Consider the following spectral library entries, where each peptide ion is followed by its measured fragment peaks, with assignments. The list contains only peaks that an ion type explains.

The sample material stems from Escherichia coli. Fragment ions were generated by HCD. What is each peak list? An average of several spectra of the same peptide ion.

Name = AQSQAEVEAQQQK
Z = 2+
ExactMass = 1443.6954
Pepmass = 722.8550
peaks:
147.113   0.08 = y1 / 183.076   0.38 = b2-NH3 / 200.103   1.00 = b2 / 287.135   0.28 = b3 / 386.203   0.16 = y3-NH3
398.167   0.14 = b4-NH3 / 403.230   0.16 = y3 / 602.326   0.38 = y5 / 731.368   0.62 = y6 / 830.433   0.40 = y7
959.480   0.38 = y8 / 1030.517   0.54 = y9 / 1245.602   0.46 = y11
Match probability: 99%

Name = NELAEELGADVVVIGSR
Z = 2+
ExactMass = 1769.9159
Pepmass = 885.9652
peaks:
102.055   0.06 = immonium E / 175.119   0.05 = y1 / 201.087   0.12 = internal-AE / 244.093   0.08 = b2 / 259.092   0.09 = internal-EE
319.172   0.17 = y3 / 330.129   0.09 = internal-AEE / 357.176   0.06 = b3 / 432.256   0.12 = y4 / 531.324   0.15 = y5
630.393   0.19 = y6 / 729.461   0.19 = y7 / 844.488   0.25 = y8 / 915.524   0.23 = y9 / 972.545   1.00 = y10
1085.630   0.27 = y11 / 1214.673   0.12 = y12 / 1343.715   0.11 = y13 / 1414.748   0.08 = y14
Match probability: 99%

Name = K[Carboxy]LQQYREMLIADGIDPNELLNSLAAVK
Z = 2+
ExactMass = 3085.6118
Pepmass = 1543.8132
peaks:
233.096   0.16 = internal-EM-CO / 261.091   0.40 = internal-EM / 300.155   0.07 = internal-IAD / 317.219   0.12 = y3 / 341.146   0.07 = internal-PNE
356.164   0.21 = internal-EML-H2O / 374.175   0.58 = internal-EML / 388.256   0.14 = y4 / 454.231   0.08 = internal-PNEL / 487.260   0.16 = internal-EMLI
588.372   0.11 = y6 / 702.422   0.17 = y7 / 928.586   0.10 = y9 / 1057.628   0.06 = y10 / 1113.588   0.14 = y21^2+
1268.723   1.00 = y12 / 1383.751   0.69 = y13 / 1553.857   0.26 = y15 / 1668.881   0.21 = y16 / 1739.924   0.27 = y17
2226.171   0.24 = y21
Match probability: 99%